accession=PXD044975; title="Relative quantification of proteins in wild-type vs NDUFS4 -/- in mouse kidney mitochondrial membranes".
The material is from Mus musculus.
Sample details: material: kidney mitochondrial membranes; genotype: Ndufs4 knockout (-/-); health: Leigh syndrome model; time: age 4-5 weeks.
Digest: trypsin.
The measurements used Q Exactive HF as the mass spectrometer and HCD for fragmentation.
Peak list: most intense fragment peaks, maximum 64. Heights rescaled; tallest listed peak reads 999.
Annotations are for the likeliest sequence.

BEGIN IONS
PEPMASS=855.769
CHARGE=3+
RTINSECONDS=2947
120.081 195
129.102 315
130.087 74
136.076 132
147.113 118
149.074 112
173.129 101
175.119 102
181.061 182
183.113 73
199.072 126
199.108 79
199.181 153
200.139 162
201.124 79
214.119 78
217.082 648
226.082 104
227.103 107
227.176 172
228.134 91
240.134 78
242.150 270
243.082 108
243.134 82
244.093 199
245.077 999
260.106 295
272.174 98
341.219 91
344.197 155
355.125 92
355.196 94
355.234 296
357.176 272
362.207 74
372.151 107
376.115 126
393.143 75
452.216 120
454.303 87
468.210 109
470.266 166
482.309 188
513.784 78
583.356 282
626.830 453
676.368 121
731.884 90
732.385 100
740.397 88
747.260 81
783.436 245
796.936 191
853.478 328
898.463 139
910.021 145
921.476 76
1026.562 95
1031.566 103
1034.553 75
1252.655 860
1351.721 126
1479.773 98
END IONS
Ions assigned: y1 +R 175.119; y2 +P 272.174; y4 +PL 482.309; y5 +T 583.356; y7 +AE 783.436; y8 +D 898.463; y9 +K 1026.562; y9^2 513.784; y11 +PE 1252.655; y11^2 626.830; y12 +V 1351.721; y12^2 676.368; y13 +Q 1479.773; y13^2 740.397; y14^2 +I 796.936; y15^2 +L 853.478; y16^2 +I 910.021; y18^2 +NE 1031.566; b2 +DE 245.077; b3 +M 376.115; b6 +QNE 747.260; y13-NH3^2 731.884; a2 217.082; TP internal 199.108; IL-CO internal 199.181; QV-CO internal 200.139; NE-H2O internal 226.082; PE internal 227.103; IL internal 227.176; QV internal 228.134; IQ internal 242.150; EI internal 243.134; NE internal 244.093; MQ internal 260.106; IQV internal 341.219; PEK internal 355.196; LIQ internal 355.234; NEI internal 357.176; QNE internal 372.151; LIQV internal 454.303; y13-NH3^2 iso1 732.385
Top candidate: DEMQNEILIQVPEKDAETPLPR
Estimated probability: 99%
Monoisotopic mass: 2564.2792 Da
Share of listed intensity explained: 76%
Cleavages seen: 16 of 21
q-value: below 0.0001
Protein: V-type proton ATPase 116 kDa subunit a 4 (Atp6v0a4, Q920R6)
Organism: Mus musculus
Peptide ends: one end was not made by the enzyme
Order not fixed by the main ion series: D1-E2, N5-E6, P12-E13, A16-E17, P19-L20